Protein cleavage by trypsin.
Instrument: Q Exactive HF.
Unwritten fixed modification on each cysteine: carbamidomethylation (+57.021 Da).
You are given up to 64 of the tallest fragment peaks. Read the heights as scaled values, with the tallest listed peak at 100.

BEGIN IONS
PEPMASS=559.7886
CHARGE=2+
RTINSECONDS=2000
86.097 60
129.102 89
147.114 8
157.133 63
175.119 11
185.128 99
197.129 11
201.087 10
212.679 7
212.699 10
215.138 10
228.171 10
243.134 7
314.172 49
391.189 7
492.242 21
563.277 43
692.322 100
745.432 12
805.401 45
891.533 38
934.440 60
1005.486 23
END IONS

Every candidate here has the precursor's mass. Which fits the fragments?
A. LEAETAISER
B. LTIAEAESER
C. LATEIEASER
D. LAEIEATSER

Which one? D, LAEIEATSER.

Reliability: firm
Annotated peaks: y6 (692.32), b2 (185.13), a2 (157.13), immonium L/I (86.10), y8 (934.44), b3 (314.17), y7 (805.40), y5 (563.28), y9 (1005.49), y4 (492.24), y1 (175.12), int EI-CO (215.14), int AE (201.09), y3 (391.19), int EI (243.13)